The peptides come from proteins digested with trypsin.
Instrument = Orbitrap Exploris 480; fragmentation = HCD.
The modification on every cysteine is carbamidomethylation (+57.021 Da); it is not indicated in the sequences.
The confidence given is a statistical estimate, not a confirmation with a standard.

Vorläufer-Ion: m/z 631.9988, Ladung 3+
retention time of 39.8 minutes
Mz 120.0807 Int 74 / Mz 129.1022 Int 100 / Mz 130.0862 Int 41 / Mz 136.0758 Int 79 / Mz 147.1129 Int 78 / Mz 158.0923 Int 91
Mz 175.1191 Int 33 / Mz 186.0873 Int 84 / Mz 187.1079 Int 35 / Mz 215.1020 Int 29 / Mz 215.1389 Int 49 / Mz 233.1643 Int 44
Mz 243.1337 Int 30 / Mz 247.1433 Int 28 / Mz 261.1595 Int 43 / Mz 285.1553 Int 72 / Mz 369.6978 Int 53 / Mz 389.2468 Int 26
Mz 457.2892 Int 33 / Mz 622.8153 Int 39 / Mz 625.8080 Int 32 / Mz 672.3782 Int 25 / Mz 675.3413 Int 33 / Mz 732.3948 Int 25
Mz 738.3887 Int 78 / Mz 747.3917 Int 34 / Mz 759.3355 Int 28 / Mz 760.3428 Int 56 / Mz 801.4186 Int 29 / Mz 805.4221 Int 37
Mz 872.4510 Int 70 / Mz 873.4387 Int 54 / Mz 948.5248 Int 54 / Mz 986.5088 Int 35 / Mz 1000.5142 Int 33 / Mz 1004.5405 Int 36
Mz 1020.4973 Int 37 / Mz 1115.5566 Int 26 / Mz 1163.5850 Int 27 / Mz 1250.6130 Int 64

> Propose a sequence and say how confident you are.
NAVFLVSYQAENTPGRK (99%)

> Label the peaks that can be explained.
- y1, 147.1129
- y4, 457.2892
- y6, 672.3782
- y7, 801.4186
- y8, 872.4510
- y9, 1000.5142
- y10, 1163.5850
- y11, 1250.6130
- y11^2, 625.8080
- y12^2, 675.3413
- y14^2, 805.4221
- b2, 186.0873
- b3, 285.1553
- y1-H2O, 129.1022
- y1-NH3, 130.0862
- a2, 158.0923
- int VS, 187.1079
- int FL-CO, 233.1643
- int VF, 247.1433
- int FL, 261.1595
- imm. F, 120.0807
- imm. Y, 136.0758

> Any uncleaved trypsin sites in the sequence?
1, on the C-terminal side of R16.

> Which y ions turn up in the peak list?
y1, y4, y6, y7, y8, y9, y10, y11, y12 and y14.

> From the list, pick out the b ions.
b2 and b3.